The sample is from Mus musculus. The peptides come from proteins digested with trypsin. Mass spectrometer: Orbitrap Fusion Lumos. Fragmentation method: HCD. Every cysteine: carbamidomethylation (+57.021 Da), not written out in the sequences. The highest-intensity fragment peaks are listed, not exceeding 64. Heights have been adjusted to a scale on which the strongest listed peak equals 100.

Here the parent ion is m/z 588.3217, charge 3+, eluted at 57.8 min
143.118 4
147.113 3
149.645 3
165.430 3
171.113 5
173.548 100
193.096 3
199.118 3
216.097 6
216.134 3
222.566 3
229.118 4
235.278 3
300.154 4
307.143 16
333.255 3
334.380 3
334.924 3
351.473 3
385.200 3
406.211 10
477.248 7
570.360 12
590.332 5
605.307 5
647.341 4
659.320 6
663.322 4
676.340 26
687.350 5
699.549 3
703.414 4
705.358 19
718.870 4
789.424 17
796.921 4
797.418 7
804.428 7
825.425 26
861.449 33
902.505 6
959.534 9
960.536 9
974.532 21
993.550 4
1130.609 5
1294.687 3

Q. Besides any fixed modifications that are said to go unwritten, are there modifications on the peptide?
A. Yes. Modification entry: formylation on S12.

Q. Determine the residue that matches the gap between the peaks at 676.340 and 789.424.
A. A residue mass of 113.084, that of leucine or isoleucine (L/I), matches the observed gap of 113.084.

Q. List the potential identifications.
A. SKFGANAILGVS(fo)LAVCK
Match probability: 0.90

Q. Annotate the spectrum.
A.
- 861.449: y8
- 676.340: b7
- 974.532: y9
- 705.358: y6
- 789.424: b8
- 307.143: y2
- 406.211: y3
- 960.536: b10 iso1
- 959.534: b10
- 804.428: y7
- 477.248: y4
- 659.320: b7-NH3
- 902.505: b9
- 687.350: y6-H2O
- 605.307: b6
- 171.113: internal LG
- 590.332: y5
- 143.118: internal LG-CO
- 229.118: internal S(fo)L
- 300.154: internal S(fo)LA
- 216.134: b2
- 147.113: y1

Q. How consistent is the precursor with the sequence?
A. The calculated m/z is 588.3222, so the error is -0.8 ppm.